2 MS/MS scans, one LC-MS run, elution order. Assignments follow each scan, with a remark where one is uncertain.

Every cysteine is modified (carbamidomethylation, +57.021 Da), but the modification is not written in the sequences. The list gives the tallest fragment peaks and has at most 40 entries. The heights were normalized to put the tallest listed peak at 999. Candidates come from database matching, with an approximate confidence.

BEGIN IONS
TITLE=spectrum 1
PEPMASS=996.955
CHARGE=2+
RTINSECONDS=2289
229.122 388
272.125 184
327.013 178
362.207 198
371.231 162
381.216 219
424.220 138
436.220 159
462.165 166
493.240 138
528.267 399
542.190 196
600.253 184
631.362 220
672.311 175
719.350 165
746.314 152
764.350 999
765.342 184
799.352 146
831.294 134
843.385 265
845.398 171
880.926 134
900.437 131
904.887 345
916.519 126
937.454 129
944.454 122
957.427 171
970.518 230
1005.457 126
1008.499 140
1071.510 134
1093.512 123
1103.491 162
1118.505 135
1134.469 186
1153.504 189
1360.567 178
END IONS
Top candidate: DIAVEWESNGQPENNYK (uncertain)
Neutral mass: 1991.895 Da
Peaks accounted for:
229.122 → b2
381.216 → b4-H2O
424.220 → y3
528.267 → b5
764.350 → y6
843.385 → b7

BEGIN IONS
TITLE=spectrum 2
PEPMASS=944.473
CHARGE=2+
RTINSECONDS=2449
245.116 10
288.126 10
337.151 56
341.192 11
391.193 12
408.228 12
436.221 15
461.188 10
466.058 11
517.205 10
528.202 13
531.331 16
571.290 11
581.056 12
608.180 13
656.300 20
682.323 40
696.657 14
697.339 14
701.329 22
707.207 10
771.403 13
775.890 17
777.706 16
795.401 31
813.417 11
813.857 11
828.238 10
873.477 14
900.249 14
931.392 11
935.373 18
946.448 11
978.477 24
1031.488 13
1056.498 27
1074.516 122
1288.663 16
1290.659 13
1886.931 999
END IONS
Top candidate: KWEQQLQEEQEQKR picked at isotope +1 (uncertain)
Neutral mass: 1886.931 Da (M+1 peak)
Peaks accounted for:
682.323 → b5-H2O
795.401 → b6-H2O
813.417 → b6
946.448 → y7
1056.498 → y8-H2O
1074.516 → y8
1886.931 → parent

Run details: Peptides were generated by digestion with trypsin. Instrument: Q Exactive.